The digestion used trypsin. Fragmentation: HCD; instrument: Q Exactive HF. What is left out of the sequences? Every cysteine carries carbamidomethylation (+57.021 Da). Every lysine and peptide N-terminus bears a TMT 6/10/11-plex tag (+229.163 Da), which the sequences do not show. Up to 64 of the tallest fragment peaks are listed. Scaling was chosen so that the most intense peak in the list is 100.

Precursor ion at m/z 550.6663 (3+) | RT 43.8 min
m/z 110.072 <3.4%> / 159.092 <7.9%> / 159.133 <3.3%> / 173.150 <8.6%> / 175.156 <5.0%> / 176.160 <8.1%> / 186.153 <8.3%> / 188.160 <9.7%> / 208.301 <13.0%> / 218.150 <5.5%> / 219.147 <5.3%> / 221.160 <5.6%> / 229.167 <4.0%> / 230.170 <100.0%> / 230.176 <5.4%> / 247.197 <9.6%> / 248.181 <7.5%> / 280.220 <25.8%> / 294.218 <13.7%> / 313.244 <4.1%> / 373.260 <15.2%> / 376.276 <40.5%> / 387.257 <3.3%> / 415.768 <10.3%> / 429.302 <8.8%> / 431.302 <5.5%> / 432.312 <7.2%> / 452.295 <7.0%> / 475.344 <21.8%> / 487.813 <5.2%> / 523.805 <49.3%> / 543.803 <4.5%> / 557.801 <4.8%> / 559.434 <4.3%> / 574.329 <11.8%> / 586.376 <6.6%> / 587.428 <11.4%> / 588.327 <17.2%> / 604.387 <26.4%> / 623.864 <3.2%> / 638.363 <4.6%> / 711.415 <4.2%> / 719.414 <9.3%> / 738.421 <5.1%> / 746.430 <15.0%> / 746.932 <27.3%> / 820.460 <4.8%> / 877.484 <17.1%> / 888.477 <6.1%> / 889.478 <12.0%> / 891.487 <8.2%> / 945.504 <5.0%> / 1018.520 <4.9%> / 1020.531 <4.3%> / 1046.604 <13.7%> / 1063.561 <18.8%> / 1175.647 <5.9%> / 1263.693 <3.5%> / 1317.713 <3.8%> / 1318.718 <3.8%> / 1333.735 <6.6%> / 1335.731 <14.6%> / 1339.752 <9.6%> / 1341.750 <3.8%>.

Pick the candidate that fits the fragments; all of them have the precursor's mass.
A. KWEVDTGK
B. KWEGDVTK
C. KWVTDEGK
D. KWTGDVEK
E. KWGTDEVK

E.

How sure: 0.99
Peak identities: 159.092 imm. W | 230.170 intact tag | 294.218 b1++ | 376.276 y1 | 387.257 b2++ | 415.768 b3++ | 475.344 y2 | 523.805 b5++ | 559.434 a1 | 586.376 y3-H2O | 587.428 b1 | 588.327 b6++ | 604.387 y3 | 719.414 y4 | 820.460 y5 | 877.484 y6 | 1046.604 b5 | 1063.561 y7 | 1175.647 b6